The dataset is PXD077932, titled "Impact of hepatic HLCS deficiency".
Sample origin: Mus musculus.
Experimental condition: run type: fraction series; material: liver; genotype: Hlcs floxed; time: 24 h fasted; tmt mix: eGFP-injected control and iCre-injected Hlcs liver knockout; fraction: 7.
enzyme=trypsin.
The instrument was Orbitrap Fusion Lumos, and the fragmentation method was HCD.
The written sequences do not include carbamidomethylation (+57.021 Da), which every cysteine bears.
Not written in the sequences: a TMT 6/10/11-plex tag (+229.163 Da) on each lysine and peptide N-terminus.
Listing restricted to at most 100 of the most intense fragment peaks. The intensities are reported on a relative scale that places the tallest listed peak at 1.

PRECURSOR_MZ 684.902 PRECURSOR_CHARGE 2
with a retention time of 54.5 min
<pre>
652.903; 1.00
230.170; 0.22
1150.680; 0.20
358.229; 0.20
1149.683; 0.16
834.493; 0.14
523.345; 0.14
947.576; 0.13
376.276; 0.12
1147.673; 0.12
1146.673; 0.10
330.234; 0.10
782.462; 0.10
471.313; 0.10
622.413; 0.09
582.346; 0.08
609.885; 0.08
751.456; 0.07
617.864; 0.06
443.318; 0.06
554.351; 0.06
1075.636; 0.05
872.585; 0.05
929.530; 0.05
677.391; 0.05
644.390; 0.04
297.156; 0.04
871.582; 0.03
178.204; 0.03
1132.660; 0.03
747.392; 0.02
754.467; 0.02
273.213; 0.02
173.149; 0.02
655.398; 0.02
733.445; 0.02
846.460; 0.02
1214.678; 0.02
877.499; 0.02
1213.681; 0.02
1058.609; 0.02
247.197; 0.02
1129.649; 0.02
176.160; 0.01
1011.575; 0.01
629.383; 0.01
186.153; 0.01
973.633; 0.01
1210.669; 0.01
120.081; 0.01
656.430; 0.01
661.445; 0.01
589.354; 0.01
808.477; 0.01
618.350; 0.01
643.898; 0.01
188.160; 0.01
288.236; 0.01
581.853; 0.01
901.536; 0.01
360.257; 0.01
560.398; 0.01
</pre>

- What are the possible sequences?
  QLM[+15.9949]EVFK
Reliability: 99%

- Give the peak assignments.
    120.081 immonium F
  230.170 cleaved tag
  330.234 a1
  358.229 b1
  376.276 y1
  443.318 a2
  471.313 b2
  523.345 y2
  554.351 b3-CH4SO
  618.350 b3
  622.413 y3
  652.903 p-CH4SO++
  733.445 y4-H2O
  747.392 b4
  751.456 y4
  782.462 b5-CH4SO
  834.493 y5-CH4SO
  846.460 b5
  929.530 b6-CH4SO
  947.576 y6-CH4SO
  1011.575 y6

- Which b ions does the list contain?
  b1, b2, b3, b4 and b5.

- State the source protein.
  Antithrombin-III (Serpinc1, P32261), residues 134 to 140; number of other genes with the same peptide: 1.